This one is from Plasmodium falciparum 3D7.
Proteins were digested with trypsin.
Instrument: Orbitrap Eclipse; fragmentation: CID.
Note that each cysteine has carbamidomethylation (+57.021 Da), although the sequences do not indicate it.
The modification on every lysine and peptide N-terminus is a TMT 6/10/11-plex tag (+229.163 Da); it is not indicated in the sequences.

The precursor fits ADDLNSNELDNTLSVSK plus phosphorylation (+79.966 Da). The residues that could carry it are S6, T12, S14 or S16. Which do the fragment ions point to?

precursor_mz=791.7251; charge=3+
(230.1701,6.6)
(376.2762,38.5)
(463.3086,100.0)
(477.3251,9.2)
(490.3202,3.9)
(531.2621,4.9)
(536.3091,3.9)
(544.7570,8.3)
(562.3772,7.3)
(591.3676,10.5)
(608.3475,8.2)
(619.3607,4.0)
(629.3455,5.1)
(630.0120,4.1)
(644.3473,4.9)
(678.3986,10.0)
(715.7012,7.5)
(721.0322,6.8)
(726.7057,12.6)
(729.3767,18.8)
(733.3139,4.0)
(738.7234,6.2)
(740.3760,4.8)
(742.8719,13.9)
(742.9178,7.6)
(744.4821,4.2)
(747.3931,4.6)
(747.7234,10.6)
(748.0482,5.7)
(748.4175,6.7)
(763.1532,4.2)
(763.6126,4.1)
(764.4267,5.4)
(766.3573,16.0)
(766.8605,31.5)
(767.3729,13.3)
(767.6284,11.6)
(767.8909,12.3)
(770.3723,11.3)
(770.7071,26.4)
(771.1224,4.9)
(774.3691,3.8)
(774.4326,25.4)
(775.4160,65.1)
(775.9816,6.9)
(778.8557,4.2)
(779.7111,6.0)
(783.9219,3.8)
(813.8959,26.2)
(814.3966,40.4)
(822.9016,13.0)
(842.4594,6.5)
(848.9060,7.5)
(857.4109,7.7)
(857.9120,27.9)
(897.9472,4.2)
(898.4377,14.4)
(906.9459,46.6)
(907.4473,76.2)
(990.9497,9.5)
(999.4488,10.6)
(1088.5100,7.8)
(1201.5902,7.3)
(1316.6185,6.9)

With the modification on S14 there is a fit to y4 at 729.3767 and y5 at 842.4594; with it on T12 there is not. Ion evidence (y2 at 463.3086 and y3 at 562.3772) fits S14, not S16. Looking at y4 at 729.3767, b8 at 1088.5100 and b9 at 1201.5902, the match is with S14, not with S6. S14 is the site: ADDLNSNELDNTLS(ph)VSK.

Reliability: secure, 99%
Fragment matches: 463.3086 [y2], 376.2762 [y1], 729.3767 [y4], 1088.5100 [b8], 1201.5902 [b9], 562.3772 [y3], 1316.6185 [b10], 230.1701 [cleaved tag], 842.4594 [y5], 531.2621 [b3], 644.3473 [b4], 740.3760 [b5-H2O], 744.4821 [y5-H3PO4]